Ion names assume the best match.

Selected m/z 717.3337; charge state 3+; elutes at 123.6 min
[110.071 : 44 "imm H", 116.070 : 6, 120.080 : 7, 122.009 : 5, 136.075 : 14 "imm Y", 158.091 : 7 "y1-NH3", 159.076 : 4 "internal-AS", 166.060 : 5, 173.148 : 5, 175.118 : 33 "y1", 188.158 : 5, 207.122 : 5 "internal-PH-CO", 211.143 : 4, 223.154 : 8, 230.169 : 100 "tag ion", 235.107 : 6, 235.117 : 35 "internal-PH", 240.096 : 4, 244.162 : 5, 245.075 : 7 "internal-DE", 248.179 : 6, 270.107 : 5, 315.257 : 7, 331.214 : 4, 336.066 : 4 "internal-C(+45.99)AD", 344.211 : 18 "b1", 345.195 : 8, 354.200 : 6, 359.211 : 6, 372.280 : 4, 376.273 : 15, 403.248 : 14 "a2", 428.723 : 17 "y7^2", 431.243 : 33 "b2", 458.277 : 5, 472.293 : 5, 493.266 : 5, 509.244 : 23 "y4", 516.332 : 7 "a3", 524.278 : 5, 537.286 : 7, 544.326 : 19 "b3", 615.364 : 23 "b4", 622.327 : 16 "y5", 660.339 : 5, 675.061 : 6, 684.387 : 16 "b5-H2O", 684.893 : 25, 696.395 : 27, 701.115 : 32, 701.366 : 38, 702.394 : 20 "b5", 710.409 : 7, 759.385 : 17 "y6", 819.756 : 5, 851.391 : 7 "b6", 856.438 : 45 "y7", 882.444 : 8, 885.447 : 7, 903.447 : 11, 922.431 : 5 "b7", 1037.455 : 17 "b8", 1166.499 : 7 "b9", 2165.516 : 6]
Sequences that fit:
1. (+229.16)-NSIASC(+45.99)ADEQPHIGNYR [0.99]
Mods: a TMT 6/10/11-plex tag on the N-terminus and methylthio (MMTS) blocking on C6
Formula: C86[13C]4H141N26[15N]O30S2
Monoisotopic mass: 2148.9884 Da
Mass error: -4.2 ppm
Cleavages seen: 14 of 16
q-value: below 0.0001
Residues whose order the peaks leave open: G14-Y16

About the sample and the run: Species listed for the study: Mus musculus and Rattus norvegicus. Protease: trypsin. Mass spectrometer used: Q Exactive HF.